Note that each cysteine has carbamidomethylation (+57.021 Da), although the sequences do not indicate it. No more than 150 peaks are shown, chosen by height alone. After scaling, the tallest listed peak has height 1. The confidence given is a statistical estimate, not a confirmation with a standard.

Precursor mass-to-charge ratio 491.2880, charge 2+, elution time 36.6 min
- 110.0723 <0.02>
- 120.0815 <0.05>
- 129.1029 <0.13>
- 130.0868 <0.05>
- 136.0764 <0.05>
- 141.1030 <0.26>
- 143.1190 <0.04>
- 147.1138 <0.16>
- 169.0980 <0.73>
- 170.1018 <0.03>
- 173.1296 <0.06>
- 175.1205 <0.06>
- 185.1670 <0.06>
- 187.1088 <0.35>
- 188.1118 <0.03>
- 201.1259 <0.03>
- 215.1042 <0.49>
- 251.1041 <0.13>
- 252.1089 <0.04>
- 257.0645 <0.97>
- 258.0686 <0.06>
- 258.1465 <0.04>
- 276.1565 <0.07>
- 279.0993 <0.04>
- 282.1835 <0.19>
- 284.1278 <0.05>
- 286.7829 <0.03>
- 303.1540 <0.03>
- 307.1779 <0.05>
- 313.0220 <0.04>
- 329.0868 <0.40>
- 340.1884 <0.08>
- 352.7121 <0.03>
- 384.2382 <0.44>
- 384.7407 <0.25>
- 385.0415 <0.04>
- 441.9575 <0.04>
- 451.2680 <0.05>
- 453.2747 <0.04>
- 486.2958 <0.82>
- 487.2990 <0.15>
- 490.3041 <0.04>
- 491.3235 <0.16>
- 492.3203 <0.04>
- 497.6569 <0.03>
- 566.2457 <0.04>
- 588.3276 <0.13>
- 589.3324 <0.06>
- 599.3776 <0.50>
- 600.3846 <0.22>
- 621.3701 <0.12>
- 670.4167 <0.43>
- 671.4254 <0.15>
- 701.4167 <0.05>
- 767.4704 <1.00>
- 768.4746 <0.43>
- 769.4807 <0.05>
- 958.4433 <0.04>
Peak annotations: 129.1029 = y1-H2O, 130.0868 = y1-NH3, 141.1030 = internal PA-CO, 147.1138 = y1, 169.0980 = internal PA, 170.1018 = internal PA isotope, 187.1088 = a2, 188.1118 = a2 isotope, 215.1042 = b2, 258.1465 = y2-H2O, 276.1565 = y2, 282.1835 = internal PAL, 284.1278 = internal DPA, 340.1884 = internal PLE, 384.2382 = y7++, 384.7407 = y7++ isotope, 453.2747 = internal LPLE, 486.2958 = y4, 487.2990 = y4 isotope, 492.3203 = internal PALPL, 599.3776 = y5, 600.3846 = y5 isotope, 670.4167 = y6, 671.4254 = y6 isotope, 767.4704 = y7, 768.4746 = y7 isotope, 769.4807 = y7 2nd isotope
Rank 1: VDPALPLEK
Posterior probability: 99%
Could also be: nothing close
Theoretical neutral mass: 980.5542 Da; Error: +7.3 ppm; Matched intensity: 70%; Source protein: SH2 domain-containing adapter protein D (SHD, Q96IW2); Protein positions: 229-237; Taxon: Homo sapiens; Precursor neutral mass: 980.561 Da; Residues whose order the peaks leave open: V1-D2, P6-L7

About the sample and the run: The specimen is from Homo sapiens. The proteins were cleaved with trypsin. The data were collected using HCD fragmentation.